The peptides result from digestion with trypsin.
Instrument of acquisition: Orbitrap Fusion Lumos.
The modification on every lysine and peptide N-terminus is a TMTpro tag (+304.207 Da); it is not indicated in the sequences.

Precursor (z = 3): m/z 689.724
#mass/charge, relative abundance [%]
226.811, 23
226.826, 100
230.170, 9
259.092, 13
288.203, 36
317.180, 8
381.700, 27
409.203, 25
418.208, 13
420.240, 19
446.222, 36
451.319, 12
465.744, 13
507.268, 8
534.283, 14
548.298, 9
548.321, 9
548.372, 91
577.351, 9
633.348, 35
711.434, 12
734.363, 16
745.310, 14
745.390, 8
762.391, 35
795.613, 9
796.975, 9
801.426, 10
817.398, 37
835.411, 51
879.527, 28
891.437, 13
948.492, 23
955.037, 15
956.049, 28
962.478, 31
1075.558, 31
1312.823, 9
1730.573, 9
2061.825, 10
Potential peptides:
- GGDVEQ[Deamidated]ALLPAYPK	99%
Modifications: deamidation on Q6
Elemental formula: C82[13C]14H153N17[15N]4O28
Share of listed intensity explained: 33%
Bond coverage: 10 of 13
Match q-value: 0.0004
Measured neutral mass: 2066.150 Da
Annotation:
* 451.319 = y1
* 548.372 = y2
* 711.434 = y3
* 879.527 = y5
* 534.283 = b3
* 633.348 = b4
* 762.391 = b5
* 891.437 = b6
* 962.478 = b7
* 1075.558 = b8